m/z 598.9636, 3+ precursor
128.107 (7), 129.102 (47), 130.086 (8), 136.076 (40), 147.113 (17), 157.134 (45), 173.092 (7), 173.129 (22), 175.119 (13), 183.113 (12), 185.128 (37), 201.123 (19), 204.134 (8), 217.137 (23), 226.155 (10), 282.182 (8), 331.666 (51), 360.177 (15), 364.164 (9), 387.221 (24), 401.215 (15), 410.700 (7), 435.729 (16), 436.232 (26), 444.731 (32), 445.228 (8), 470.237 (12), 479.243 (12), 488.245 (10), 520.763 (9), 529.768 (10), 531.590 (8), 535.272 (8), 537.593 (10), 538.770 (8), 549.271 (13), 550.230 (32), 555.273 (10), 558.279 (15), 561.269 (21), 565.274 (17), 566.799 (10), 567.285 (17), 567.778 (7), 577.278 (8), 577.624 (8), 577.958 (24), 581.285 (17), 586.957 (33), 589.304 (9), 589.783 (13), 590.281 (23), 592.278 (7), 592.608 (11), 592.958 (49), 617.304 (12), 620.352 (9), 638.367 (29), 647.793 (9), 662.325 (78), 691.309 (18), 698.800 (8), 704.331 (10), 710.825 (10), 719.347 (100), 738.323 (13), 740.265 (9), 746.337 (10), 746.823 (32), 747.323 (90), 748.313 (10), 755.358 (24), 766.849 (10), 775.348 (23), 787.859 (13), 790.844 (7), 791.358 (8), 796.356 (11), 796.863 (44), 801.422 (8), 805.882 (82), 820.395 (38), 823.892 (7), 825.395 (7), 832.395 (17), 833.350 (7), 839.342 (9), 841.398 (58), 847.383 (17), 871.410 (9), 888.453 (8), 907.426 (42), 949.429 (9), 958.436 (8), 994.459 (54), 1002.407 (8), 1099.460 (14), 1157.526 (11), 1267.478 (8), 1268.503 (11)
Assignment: LATKSHYSSTGPEFNR 0.99
PTMs: none; Theoretical neutral mass: 1793.8697 Da; Intensity explained: 54%; Cleavages seen: 14 of 15; Precursor neutral mass: 1793.869 Da
Matched peaks: 136.076 [immonium Y], 157.134 [a_2], 173.092 [internal AT], 175.119 [y_1], 185.128 [b_2], 331.666 [y_5^2+], 360.177 [y_6^2+], 401.215 [b_7^2+], 410.700 [y_7^2+], 435.729 [b_8-H2O^2+], 436.232 [y_3], 444.731 [b_8^2+], 479.243 [b_9-H2O^2+], 488.245 [b_9^2+], 529.768 [b_10-H2O^2+], 537.593 [y_14^3+], 538.770 [b_10^2+], 558.279 [b_11-H2O^2+], 561.269 [y_15^3+], 565.274 [y_4], 567.285 [b_11^2+], 592.958 [p-H2O^3+], 620.352 [b_6-H2O], 638.367 [b_6], 647.793 [y_11^2+], 662.325 [y_5], 691.309 [y_12^2+], 719.347 [y_6], 755.358 [y_13^2+], 801.422 [b_7], 805.882 [y_14^2+], 820.395 [y_7], 832.395 [y_15-H2O^2+], 841.398 [y_15^2+], 888.453 [b_8], 907.426 [y_8], 994.459 [y_9], 1157.526 [y_10]

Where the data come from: The sample: run type: standard. MS/MS fragmentation: HCD. No biological sample was used; the peptides were synthesised.